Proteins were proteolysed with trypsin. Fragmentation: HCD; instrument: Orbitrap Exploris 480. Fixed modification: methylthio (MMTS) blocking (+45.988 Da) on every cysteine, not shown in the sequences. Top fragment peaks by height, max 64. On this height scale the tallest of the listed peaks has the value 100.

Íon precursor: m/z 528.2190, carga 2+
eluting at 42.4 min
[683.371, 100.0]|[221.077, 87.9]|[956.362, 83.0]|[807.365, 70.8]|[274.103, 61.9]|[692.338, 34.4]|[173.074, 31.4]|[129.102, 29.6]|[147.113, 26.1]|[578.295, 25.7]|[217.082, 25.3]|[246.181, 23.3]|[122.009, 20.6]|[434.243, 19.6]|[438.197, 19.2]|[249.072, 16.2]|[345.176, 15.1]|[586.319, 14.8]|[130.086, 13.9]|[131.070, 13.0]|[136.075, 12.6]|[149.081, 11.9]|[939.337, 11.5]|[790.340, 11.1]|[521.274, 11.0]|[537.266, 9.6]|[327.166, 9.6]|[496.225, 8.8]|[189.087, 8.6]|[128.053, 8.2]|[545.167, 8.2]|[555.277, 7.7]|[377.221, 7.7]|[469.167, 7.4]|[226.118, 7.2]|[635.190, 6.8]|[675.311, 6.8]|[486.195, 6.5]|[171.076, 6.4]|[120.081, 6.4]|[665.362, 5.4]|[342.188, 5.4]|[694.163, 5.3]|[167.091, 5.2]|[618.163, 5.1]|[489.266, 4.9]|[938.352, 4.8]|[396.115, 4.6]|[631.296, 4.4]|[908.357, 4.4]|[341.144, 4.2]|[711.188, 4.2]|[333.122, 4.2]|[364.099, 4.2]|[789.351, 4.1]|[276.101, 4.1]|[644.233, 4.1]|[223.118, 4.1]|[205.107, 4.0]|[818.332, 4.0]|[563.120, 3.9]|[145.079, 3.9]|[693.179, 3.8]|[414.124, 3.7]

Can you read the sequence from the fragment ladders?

From precursor m/z 528.2190 and charge 2+, the neutral mass comes to 1054.423 Da.

Take water plus a proton (19.018) as the start and read the y series from the C-terminus:
y1 147.113: +128.095 = K
y2 246.181: +99.068 = V
y3 377.221: +131.040 = M
y4 434.243: +57.022 = G
y5 521.274: +87.031 = S
y6 578.295: +57.021 = G
y7 692.338: +114.043 = N
y8 807.365: +115.027 = D
y9 956.362: +148.997 = C(+45.99)
MH+ exceeds the last y ion by 99.07, corresponding to V

We read the b series from the N-terminus, starting from a proton (1.007):
b2 249.072: +248.065 = a mass that would fit C(+45.99) + V, or M(+15.99) + T
b3 364.099: +115.027 = D

So the match is VCDNGSGMVK, and its mass works out to 1054.425 Da.

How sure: confident
Fragment assignments:
  129.102 y1-18
  130.086 y1-17
  147.113 y1
  221.077 a2
  246.181 y2
  249.072 b2
  276.101 internal SGM
  333.122 internal GSGM
  364.099 b3
  377.221 y3
  434.243 y4
  521.274 y5
  578.295 y6
  675.311 y7-17
  692.338 y7
  789.351 y8-18
  790.340 y8-17
  807.365 y8
  938.352 y9-18
  939.337 y9-17
  956.362 y9